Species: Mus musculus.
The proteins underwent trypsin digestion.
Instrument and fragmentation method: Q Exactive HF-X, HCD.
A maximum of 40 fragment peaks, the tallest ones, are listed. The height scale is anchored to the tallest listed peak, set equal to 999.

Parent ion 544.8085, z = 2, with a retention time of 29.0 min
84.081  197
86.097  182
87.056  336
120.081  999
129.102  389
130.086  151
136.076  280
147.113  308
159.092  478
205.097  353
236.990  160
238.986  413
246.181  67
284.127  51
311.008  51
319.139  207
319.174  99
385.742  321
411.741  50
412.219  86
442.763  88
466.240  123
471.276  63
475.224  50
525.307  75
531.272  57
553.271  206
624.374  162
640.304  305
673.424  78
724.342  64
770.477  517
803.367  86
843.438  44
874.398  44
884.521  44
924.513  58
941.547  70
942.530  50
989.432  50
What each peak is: {"y1": 147.113, "y2": 246.181, "y6": 673.424, "y7": 770.477, "y7^2": 385.742, "y8": 884.521, "y8^2": 442.763, "y9": 941.547, "y9^2": 471.276, "b2": 205.097, "b3": 319.139, "b8": 843.438, "y1-H2O": 129.102, "y1-NH3": 130.086, "y9-NH3": 924.513, "internal-PGEK": 412.219, "internal-PGEKL": 525.307, "internal-PGEKLV": 624.374, "Imm-K-NH3": 84.081, "Imm-L/I": 86.097, "Imm-N": 87.056, "Imm-F": 120.081}
Candidate: FGNPGEKLVK (near certain)
Formula: C50H81N13O14
Error: -0.1 ppm
Matched intensity: 65%
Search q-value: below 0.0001
Observed mass: 1087.602 Da